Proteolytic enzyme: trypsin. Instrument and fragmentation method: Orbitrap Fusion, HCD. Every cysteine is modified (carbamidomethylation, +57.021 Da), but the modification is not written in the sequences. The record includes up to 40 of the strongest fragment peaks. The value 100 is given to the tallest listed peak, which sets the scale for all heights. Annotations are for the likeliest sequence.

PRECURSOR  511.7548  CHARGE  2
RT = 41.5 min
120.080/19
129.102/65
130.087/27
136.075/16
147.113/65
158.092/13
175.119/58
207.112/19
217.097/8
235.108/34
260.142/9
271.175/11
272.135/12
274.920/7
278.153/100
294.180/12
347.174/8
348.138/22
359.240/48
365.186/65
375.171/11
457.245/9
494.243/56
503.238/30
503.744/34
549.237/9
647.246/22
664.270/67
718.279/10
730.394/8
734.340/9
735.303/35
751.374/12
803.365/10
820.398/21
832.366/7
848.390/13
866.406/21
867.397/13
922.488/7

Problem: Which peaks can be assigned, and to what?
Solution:
Y immonium 136.08
y1-17 158.09
y1 175.12
y2-17 271.18
b2 272.14
y3 359.24
y4-17 457.25
precursor-17^2 503.24
precursor-17^2 13C 503.74
b4 549.24
b5-17 647.25
b5 664.27
b6-17 718.28
y6-17 734.34
b6 735.30
y6 751.37
a7 820.40
b7 848.39
y7 866.41

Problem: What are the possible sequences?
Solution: RDNYDALR
Posterior probability: 0.99

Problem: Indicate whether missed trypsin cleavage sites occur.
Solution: 1 in total, after R1.

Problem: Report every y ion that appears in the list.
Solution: y1, y3, y6 and y7.